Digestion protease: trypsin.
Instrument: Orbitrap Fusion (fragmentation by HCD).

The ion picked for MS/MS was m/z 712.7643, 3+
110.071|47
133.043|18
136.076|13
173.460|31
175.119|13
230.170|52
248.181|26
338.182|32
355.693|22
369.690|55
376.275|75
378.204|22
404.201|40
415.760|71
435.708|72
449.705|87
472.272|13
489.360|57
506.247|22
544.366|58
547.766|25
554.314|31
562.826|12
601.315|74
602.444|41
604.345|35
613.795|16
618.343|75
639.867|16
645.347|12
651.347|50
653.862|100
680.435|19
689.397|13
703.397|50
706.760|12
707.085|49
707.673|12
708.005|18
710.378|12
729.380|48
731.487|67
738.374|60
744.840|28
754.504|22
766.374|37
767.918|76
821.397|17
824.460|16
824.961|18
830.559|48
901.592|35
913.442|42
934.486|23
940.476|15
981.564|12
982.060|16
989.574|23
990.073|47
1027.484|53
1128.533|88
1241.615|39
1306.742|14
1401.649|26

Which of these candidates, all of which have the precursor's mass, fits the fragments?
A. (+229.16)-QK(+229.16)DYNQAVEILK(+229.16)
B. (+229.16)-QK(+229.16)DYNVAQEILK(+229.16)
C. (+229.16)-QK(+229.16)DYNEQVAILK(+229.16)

A. Matching the b and y ions to the spectrum gives 13 for A, 10 for B and 8 for C.

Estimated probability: 90%
Fragment annotation: Y immonium at 136.076, cleaved tag at 230.170, y1 at 376.275, b3^2 at 415.760, y2 at 489.360, b5^2 at 554.314, y3 at 602.444, b6^2 at 618.343, b7-NH3^2 at 645.347, b7^2 at 653.862, b8^2 at 703.397, precursor-H2O^3 at 706.760, precursor-NH3^3 at 707.085, y4 at 731.487, b9^2 at 767.918, b10^2 at 824.460, b10^2 13C at 824.961, y5 at 830.559, y6 at 901.592